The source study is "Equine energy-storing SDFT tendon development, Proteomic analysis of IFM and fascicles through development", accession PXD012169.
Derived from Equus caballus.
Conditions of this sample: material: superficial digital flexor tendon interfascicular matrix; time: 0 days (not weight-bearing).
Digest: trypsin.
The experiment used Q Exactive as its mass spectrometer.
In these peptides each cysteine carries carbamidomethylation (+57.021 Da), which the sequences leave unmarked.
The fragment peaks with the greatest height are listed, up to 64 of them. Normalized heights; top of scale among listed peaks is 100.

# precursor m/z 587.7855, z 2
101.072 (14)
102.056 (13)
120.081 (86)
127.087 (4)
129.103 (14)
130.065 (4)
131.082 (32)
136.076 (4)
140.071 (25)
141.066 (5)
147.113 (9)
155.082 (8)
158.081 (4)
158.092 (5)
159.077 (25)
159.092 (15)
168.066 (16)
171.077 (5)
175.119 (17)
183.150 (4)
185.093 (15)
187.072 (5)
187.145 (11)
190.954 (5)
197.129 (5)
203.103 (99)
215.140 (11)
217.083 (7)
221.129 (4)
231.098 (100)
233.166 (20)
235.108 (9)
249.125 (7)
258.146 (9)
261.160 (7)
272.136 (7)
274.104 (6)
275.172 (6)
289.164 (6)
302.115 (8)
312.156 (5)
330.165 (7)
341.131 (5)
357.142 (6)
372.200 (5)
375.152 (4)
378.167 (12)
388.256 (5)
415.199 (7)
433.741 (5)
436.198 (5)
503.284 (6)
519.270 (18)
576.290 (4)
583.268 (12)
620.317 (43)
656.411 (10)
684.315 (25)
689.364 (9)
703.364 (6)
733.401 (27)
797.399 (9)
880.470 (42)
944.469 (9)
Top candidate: TEFLTFM[+15.9949]NR - 99%
Calculated mass: 1173.5488 Da
Precursor error: +6.5 ppm
Cleavages seen: 7 of 8
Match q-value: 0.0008
Protein: Protein S100 (S100A11, F7BND9)
Residues: 37-45
Precursor neutral mass: 1173.556 Da
Order not shown by the fragments: T1-E2
Explained peaks:
mz,ion
102.06,immonium E
120.08,immonium F
158.09,y_1-NH3
175.12,y_1
187.15,int LT-CO
197.13,int LT-H2O
203.10,a_2
215.14,int LT
221.13,int TF-CO
231.10,b_2
233.17,int FL-CO
249.13,int TF
261.16,int FL
272.14,y_2-NH3
289.16,y_2
372.20,y_3-CH4SO
378.17,b_3
436.20,y_3
519.27,y_4-CH4SO
583.27,y_4
620.32,y_5-CH4SO
684.32,y_5
733.40,y_6-CH4SO
797.40,y_6
880.47,y_7-CH4SO
944.47,y_7